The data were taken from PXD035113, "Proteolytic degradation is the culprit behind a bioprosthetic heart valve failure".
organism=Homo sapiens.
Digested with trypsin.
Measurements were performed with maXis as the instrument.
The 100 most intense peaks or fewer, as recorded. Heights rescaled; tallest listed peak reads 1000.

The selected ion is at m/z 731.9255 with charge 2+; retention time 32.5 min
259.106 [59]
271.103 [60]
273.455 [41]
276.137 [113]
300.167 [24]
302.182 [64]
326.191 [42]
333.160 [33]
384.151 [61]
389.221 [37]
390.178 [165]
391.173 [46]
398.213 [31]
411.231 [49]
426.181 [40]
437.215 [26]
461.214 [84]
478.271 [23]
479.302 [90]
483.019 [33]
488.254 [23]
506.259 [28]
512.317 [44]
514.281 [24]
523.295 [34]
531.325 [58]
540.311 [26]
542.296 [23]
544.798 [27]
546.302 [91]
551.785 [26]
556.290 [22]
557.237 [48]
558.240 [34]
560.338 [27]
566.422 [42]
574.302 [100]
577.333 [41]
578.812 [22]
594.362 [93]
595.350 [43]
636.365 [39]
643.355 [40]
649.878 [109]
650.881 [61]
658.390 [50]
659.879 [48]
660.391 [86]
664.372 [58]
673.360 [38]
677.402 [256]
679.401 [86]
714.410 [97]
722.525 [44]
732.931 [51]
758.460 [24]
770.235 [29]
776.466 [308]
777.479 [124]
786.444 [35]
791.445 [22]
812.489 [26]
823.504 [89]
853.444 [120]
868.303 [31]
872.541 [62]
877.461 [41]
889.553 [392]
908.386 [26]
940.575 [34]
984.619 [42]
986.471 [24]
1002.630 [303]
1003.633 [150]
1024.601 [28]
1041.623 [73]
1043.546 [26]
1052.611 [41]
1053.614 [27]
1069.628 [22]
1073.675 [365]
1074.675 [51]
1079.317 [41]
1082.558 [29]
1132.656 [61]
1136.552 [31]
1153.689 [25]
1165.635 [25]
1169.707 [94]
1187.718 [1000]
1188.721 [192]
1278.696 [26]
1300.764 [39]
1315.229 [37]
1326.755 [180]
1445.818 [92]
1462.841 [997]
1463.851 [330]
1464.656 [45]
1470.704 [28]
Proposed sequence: FQNALLVRYT(-h2o)KK, 0.75
Neutral mass: 1461.836 Da
Fragment assignments: 259.106: b2-NH3; 276.137: b2; 390.178: b3; 461.214: b4; 544.798: b9-NH3²⁺; 546.302: a5; 556.290: b5-H2O; 574.302: b5; 594.362: y10²⁺; 649.878: b11-H2O²⁺; 658.390: y11²⁺; 660.391: y5-NH3; 677.402: y5; 758.460: y6-H2O; 776.466: y6; 786.444: b7; 872.541: y7-NH3; 889.553: y7; 984.619: y8-H2O; 1002.630: y8; 1003.633: y8 isotope; 1073.675: y9; 1074.675: y9 isotope; 1169.707: y10-H2O; 1187.718: y10; 1188.721: y10 isotope; 1462.841: precursor; 1463.851: precursor isotope